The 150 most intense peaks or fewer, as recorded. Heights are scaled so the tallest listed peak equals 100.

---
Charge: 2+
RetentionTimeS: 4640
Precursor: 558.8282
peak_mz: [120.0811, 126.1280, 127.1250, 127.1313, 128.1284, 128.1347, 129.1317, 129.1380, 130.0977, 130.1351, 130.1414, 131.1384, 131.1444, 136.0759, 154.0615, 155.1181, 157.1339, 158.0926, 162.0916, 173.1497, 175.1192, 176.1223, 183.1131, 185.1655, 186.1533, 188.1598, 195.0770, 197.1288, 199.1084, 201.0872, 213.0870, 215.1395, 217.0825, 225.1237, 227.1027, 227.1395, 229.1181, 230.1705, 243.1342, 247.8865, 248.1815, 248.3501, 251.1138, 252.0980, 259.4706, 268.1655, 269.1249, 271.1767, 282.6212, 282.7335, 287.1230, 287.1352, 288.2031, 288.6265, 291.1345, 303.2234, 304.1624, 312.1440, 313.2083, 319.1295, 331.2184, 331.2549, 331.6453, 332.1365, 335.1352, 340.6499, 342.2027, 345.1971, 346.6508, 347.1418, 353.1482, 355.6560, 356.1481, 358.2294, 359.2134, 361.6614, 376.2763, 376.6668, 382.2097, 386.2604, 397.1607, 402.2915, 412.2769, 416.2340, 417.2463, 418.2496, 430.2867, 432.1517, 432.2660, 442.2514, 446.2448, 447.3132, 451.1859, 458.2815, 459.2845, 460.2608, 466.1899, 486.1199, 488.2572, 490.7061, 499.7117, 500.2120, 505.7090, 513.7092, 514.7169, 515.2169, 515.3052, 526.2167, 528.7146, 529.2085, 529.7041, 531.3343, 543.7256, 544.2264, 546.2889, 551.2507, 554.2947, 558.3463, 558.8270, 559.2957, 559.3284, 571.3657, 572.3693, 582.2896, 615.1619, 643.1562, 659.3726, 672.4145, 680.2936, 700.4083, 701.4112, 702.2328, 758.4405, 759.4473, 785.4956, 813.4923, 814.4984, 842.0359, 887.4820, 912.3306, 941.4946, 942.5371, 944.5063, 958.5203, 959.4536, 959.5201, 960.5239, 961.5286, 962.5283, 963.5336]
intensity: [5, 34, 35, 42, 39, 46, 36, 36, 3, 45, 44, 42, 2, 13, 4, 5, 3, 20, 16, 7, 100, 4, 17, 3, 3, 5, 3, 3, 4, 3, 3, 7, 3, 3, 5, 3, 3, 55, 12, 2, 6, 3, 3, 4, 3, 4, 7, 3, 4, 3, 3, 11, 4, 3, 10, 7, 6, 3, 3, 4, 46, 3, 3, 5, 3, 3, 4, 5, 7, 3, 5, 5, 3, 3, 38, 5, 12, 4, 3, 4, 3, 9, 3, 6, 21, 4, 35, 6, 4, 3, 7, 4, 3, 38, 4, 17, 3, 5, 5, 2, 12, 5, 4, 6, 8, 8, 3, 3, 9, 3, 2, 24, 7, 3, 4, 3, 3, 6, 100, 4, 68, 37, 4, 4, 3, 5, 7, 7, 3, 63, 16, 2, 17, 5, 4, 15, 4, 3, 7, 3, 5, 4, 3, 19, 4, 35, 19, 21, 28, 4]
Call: (tmt)-EVLELER (high, 99%)
Calculated mass: 1115.6389 Da; Explained intensity: 65%; Bond coverage: 6 of 6; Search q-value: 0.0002; From protein: Netrin receptor UNC5B (Unc5b, Q8K1S3); Taxon: Mus musculus; Precursor neutral mass: 1115.642 Da; Order taken from the database: none
Assignments: y1 175.1192, y2 304.1624, y3 417.2463, y4 546.2889, y5 659.3726, y6 758.4405, b1 359.2134, b2 458.2815, b3 571.3657, b4 700.4083, b5 813.4923, b6 942.5371, y1-NH3 158.0926, y2-NH3 287.1352, a1 331.2184, a2 430.2867, a4 672.4145, a5 785.4956, parent^2 558.8270, int LE-CO 215.1395, int LE-H2O 225.1237, int LE 243.1342, int VLE 342.2027, cleaved tag 230.1705, tag reporter 126.1280, tag reporter 127.1250, tag reporter 127.1313, tag reporter 128.1284, tag reporter 128.1347, tag reporter 129.1317, tag reporter 129.1380, tag reporter 130.1351, tag reporter 130.1414, tag reporter 131.1384, tag reporter 131.1444, y1+i 176.1223, y3+i 418.2496, b2+i 459.2845, parent^2+i 559.3284, b3+i 572.3693, b4+i 701.4112, y6+i 759.4473, b5+i 814.4984

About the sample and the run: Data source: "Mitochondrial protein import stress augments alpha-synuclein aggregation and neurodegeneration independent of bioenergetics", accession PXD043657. The sample was sourced from Mus musculus. Experimental condition: material: spinal cord, Triton X-100 insoluble fraction; extract: 0.5% Triton X-100 insoluble fraction. Cleavage enzyme: trypsin. MS used: Orbitrap Fusion Lumos.